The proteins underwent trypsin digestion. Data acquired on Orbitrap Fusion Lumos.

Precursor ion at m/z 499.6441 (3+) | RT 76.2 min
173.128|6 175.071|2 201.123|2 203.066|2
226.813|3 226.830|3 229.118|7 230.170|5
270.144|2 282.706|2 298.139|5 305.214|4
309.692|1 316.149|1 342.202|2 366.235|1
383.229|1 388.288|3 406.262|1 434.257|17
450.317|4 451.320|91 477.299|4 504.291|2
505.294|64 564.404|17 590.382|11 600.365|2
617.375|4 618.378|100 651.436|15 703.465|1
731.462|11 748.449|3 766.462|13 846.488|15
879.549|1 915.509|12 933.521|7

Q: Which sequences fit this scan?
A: [TMTpro]-EALLDSLK[TMTpro] (confidence 99%)

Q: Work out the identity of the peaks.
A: int. SL-CO = 173.128, int. DS-CO = 175.071, int. SL = 201.123, int. DS = 203.066, int. LD = 229.118, y2++ = 282.706, int. LDS-H2O = 298.139, whole tag = 305.214, int. LDS = 316.149, int. LLD = 342.202, a1 = 406.262, b1 = 434.257, y1 = 451.320, a2 = 477.299, b2 = 505.294, y2 = 564.404, a3 = 590.382, b3-H2O = 600.365, b3 = 618.378, y3 = 651.436, a4 = 703.465, b4 = 731.462, y4-H2O = 748.449, y4 = 766.462, b5 = 846.488, y5 = 879.549, b6-H2O = 915.509, b6 = 933.521

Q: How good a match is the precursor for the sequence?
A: The calculated value is m/z 499.6442, and the resulting error is -0.1 ppm.

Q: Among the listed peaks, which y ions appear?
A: y1, y2, y3, y4 and y5.

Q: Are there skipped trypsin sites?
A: No, none.